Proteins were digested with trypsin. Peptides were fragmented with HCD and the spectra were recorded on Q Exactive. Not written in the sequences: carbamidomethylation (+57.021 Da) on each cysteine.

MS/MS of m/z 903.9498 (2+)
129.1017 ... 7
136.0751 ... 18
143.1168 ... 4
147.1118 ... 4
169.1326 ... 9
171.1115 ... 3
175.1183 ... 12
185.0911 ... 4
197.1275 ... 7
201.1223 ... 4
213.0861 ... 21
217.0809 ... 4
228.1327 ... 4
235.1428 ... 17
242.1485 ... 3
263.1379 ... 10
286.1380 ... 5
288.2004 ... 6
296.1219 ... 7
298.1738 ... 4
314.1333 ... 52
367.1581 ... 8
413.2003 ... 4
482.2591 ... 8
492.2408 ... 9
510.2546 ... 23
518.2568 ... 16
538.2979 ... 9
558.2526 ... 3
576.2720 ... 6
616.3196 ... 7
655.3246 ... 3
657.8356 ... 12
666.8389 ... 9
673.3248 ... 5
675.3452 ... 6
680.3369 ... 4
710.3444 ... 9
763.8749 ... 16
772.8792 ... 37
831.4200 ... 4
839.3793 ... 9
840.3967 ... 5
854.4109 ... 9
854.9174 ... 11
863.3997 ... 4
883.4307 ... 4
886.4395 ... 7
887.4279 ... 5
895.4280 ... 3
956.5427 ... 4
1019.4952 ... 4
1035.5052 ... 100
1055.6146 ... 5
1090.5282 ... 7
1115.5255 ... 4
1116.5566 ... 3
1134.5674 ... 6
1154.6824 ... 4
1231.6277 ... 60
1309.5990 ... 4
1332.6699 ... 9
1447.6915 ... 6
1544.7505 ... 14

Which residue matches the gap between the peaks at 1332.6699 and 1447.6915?
The gap equals 115.0216 and corresponds to aspartate (D), which has a residue mass of 115.0269.

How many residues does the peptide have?
16 residues long.

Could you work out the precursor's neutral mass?
Computed: 1805.885 Da. Method: (m/z − 1.00728) × 2.

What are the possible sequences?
{"VYPDTPVPVEGDYSLR": "confident, 99%"}

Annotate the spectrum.
- y_9, 1035.5052
- y_11, 1231.6277
- internal PDT, 314.1333
- y_14++, 772.8792
- internal PDTPV, 510.2546
- internal PD, 213.0861
- Imm-Y, 136.0751
- a_2, 235.1428
- y_9++, 518.2568
- y_14-H2O++, 763.8749
- y_14, 1544.7505
- y_1, 175.1183
- y_12-H2O++, 657.8356
- y_15++ M+1, 854.9174
- b_2, 263.1379
- y_15++, 854.4109
- y_6, 710.3444
- y_4, 538.2979
- y_12, 1332.6699
- internal PV-CO, 169.1326
- y_12++, 666.8389
- y_7, 839.3793
- internal PV, 197.1275
- internal PDT-H2O, 296.1219
- y_11++, 616.3196
- y_10, 1134.5674
- y_2, 288.2004
- b_5, 576.2720
- y_13, 1447.6915
- internal VEG, 286.1380
- b_6, 673.3248
- internal TPV, 298.1738
- internal SL, 201.1223
- internal PD-CO, 185.0911
- internal DTPV, 413.2003
- internal DT, 217.0809
- precursor-NH3++, 895.4280
- y_10-H2O, 1116.5566
- b_5-H2O, 558.2526

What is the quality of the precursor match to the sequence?
m/z calculated: 903.9491. Resulting error: +0.8 ppm.